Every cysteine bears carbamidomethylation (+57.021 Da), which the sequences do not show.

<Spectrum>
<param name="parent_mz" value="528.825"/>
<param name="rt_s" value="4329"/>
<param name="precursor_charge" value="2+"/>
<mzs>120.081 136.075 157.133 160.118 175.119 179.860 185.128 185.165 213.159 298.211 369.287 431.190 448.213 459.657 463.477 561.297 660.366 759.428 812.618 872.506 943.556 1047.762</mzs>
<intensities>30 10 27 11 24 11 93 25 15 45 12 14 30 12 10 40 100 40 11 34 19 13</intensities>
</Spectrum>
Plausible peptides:
#1 IALVVITGDR - 50%
#2 IAIVVITGDR - 50%
Leucine and isoleucine cannot be told apart here.
Measured neutral mass: 1055.635 Da
Peak annotations (best match): 175.12 = y(1), 448.21 = y(4), 561.30 = y(5), 660.37 = y(6), 759.43 = y(7), 872.51 = y(8), 943.56 = y(9), 185.13 = b(2), 298.21 = b(3), 431.19 = y(4)-NH3, 157.13 = a(2), 185.17 = internal-LV-CO, 213.16 = internal-LV

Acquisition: The study's record names Physcomitrium patens and Arabidopsis thaliana. The digest was prepared with trypsin. MS instrument: Q Exactive.